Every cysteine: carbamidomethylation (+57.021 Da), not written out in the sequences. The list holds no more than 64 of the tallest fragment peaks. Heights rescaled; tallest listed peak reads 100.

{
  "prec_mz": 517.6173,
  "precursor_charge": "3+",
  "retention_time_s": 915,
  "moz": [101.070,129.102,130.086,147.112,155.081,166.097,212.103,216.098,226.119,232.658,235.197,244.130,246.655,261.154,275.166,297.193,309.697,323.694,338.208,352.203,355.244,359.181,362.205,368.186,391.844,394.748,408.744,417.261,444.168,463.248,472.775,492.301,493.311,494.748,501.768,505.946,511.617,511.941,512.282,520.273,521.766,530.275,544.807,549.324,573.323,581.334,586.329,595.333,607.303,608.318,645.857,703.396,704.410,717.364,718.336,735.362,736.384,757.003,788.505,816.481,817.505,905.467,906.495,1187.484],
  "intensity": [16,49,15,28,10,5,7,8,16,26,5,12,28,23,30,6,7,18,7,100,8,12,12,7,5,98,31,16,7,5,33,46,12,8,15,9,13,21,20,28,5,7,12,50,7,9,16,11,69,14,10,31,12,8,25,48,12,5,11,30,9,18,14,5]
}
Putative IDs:
#1 VRVHGPGIQSGTTNK, 99%
Molecular formula: C65H111N23O21; Calculated mass: 1549.8325 Da; Organism: Homo sapiens; Measured neutral mass: 1549.830 Da; Order not fixed by the main ion series: V1-V3
Annotation: 101.07 is imm. Q; 129.10 is y1-H2O; 130.09 is y1-NH3; 147.11 is y1; 155.08 is internal GP; 212.10 is internal GPG; 216.10 is internal QS; 244.13 is y2-NH3; 246.66 is b4++; 261.15 is y2; 275.17 is b5++; 323.69 is b6++; 352.20 is b7++; 355.24 is b3; 359.18 is y7-H2O++; 362.21 is y3; 368.19 is y7++; 408.74 is b8++; 463.25 is y4; 472.78 is b9++; 492.30 is b4; 501.77 is y10++; 511.62 is p-H2O+++; 511.94 is p-NH3+++; 520.27 is y5; 521.77 is y11-NH3++; 530.28 is y11++; 544.81 is b11++; 549.32 is b5; 595.33 is b12++; 607.30 is y6; 645.86 is b13++; 703.40 is b7; 718.34 is y7-NH3; 735.36 is y7; 816.48 is b8; 905.47 is y9

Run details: Species: Homo sapiens. The enzyme used for digestion was trypsin. How were the ions fragmented? By HCD.